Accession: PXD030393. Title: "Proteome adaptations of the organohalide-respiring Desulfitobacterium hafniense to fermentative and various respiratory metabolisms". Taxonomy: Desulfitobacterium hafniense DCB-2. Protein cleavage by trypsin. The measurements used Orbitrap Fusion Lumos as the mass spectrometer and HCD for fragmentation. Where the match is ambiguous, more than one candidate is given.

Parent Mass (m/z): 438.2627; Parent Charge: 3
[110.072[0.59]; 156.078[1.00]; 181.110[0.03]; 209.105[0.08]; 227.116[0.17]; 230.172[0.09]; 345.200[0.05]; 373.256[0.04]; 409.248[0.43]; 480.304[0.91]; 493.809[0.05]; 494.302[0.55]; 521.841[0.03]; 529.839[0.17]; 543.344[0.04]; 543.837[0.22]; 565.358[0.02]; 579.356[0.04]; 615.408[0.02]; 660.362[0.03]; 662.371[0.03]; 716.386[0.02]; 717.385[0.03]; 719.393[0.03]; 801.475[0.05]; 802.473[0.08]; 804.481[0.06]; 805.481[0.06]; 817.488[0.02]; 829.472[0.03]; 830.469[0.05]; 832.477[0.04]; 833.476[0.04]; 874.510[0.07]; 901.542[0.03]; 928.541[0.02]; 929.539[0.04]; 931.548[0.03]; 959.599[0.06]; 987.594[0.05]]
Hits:
1. (+229.16)-DK(+229.16)DGIVAH	0.99
Modified residues: a TMT 6/10/11-plex tag on the N-terminus and a TMT 6/10/11-plex tag on K2
Source protein: 4Fe-4S ferredoxin iron-sulfur binding domain protein (Dhaf_3360, B8G2M8)
Fragment matches: 156.078 (y1), 227.116 (y2), 345.200 (b1), 817.488 (b3), 409.248 (b3²⁺), 874.510 (b4), 987.594 (b5), 494.302 (b5²⁺), 543.837 (b6²⁺), 579.356 (b7²⁺), 209.105 (y2-H2O), 959.599 (a5), 110.072 (immonium H), 230.172 (tag ion)